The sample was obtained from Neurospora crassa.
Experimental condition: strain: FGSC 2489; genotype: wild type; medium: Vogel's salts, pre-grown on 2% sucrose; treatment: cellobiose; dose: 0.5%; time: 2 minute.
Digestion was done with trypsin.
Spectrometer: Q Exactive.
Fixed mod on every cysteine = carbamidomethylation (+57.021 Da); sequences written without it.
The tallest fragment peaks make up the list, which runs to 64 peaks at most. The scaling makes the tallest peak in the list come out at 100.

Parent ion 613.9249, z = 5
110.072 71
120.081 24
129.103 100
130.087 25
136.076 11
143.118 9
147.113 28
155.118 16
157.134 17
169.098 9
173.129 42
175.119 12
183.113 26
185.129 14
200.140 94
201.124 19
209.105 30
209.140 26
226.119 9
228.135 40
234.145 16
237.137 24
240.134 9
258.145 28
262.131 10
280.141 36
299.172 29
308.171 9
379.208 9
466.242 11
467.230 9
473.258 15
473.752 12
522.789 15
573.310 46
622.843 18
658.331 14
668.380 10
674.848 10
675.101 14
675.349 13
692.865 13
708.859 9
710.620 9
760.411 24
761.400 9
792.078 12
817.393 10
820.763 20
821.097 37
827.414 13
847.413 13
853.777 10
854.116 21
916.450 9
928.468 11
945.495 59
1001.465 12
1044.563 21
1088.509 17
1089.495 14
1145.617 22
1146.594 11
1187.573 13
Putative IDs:
1. NLAAHVSPAFRVEEGDKVTVGQCRPLSK - probable
Elemental formula: C132H217N41O41S
Theoretical neutral mass: 3064.5876 Da
Error: +0.2 ppm
Bond coverage: 13 of 27
From protein: 40S ribosomal protein S11 (NCU03102, Q7SFZ2)
Protein positions: 111-138
Precursor neutral mass: 3064.588 Da
Residues the ladder does not order: N1-L2, A4-H5, S7-E14, G15-D16, G21-Q22, C23-L26
Fragment ions:
129.103  y1-18
200.140  a2
110.072  imm H
945.495  y8
573.310  y10^2+
173.129  int VT-28
228.135  b2
821.097  y22^3+ M+1
280.141  int AAH
209.105  int AH
299.172  b3
147.113  y1
258.145  int TVG
183.113  int VT-18
209.140  int HV-28
130.087  y1-17
237.137  int HV
760.411  y6
120.081  imm F
1145.617  y10
854.116  y23^3+ M+1
1044.563  y9
820.763  y22^3+
201.124  int VT
622.843  y11^2+
157.134  int LA-28
234.145  y2
522.789  y9^2+
185.129  int LA
847.413  b16^2+
928.468  y8-17
853.777  y23^3+
169.098  int PA
308.171  int AHV
379.208  int AAHV
240.134  int TVG-18
761.400  b14^2+